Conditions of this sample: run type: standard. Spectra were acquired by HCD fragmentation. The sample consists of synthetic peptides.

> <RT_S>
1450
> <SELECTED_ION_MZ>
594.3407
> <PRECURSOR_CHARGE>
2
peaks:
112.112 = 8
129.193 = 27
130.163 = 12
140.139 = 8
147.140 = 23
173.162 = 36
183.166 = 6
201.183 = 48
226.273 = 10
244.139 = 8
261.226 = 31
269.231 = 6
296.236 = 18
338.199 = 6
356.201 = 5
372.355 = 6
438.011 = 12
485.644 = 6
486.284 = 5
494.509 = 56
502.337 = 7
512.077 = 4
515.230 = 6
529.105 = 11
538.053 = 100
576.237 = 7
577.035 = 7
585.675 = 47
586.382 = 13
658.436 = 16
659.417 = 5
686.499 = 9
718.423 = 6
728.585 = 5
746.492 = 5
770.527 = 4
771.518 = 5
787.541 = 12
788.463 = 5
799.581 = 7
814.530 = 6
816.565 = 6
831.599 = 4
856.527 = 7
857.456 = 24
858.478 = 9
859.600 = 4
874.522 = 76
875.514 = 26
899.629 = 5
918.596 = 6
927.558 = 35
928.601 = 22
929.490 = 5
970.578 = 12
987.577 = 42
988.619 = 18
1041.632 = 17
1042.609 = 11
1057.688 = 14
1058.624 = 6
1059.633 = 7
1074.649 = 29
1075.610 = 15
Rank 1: ISISERLQNK
Match probability: 60%
Measured neutral mass: 1186.667 Da
Assignments:
857.456 → y7-NH3
987.577 → y8